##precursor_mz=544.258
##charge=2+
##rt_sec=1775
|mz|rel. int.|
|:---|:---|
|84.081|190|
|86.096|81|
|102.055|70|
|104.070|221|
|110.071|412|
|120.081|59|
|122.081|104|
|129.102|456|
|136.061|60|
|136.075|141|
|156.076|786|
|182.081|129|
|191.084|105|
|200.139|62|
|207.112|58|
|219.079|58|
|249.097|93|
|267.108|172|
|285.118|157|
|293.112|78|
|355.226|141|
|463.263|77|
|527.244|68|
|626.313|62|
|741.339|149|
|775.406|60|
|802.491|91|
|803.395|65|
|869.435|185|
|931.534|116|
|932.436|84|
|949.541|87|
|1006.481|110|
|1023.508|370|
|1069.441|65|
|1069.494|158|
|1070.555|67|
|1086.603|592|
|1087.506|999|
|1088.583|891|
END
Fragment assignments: 156.076 y_1+; 285.118 y_2+; 527.244 y_4+; 626.313 y_5+; 741.339 y_6+; 869.435 y_7+; 219.079 b_2+; 803.395 b_7+; 932.436 b_8+; 267.108 y_2-H2O+; 191.084 a_2+; 1087.506 precursor+; 84.081 immonium K-NH3; 86.096 immonium L/I; 102.055 immonium E; 110.071 immonium H
Call: M(ox)AKDVIEEH (99%)
Modified residues: oxidation on M1
Chemical formula: C45H74N12O17S
Cleavages seen: 6 of 8
Protein's organism: Homo sapiens
Observed mass: 1086.501 Da

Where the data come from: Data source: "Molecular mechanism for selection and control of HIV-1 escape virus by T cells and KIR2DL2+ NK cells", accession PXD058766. The study covers Homo sapiens and Human immunodeficiency virus 1. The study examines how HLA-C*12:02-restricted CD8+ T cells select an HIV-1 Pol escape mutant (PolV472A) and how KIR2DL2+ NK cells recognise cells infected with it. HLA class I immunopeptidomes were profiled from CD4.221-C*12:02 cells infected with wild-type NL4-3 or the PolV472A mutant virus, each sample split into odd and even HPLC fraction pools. The sample: strain: CD4.221-C*12:02; material: B lymphoblastoid cells; treatment: HIV-1 NL4-3 infection; genotype: virus wild type; time: 3 days post infection; extract: HLA class I peptides (W6/32 immunoprecipitation); fraction: even fraction pool. These peptides were analyzed without prior protease digestion. The measurements were made on Q Exactive HF.